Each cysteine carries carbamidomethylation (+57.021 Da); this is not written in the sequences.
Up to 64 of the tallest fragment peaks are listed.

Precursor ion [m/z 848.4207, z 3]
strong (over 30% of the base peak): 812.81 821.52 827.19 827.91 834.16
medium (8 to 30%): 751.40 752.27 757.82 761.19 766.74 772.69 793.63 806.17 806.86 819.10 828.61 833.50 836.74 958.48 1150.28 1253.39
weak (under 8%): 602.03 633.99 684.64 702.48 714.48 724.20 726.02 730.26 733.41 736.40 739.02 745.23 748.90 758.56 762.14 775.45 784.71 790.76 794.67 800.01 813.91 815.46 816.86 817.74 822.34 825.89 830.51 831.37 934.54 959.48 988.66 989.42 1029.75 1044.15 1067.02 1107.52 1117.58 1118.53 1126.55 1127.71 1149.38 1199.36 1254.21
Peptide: VETGVM[Oxidation]KPGDVVTFAPANVTTEVK, carrying a calcium ion in place of two protons (+37.947 Da) at an undetermined site [speculative]
Neutral mass: 2542.240 Da
Annotated peaks: {"b14^2": 757.82, "b7": 761.19, "b7 isotope": 762.14, "y22^3": 772.69, "b15^2": 793.63, "y9": 958.48, "y9 isotope": 959.48, "y21^2": 1107.52}

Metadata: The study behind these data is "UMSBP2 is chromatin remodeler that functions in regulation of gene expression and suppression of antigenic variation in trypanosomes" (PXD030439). Sample species: Trypanosoma brucei. The sample: material: cell lysate; treatment: affinity pull-down with TbUMSBP2 bait; extract: high-salt eluate, SDS-PAGE gel band, tryptic digest. Peptides were generated by digestion with trypsin. Recorded with CID fragmentation (instrument: LTQ Orbitrap). Fragment masses are of low resolution, good to about 0.5 m/z.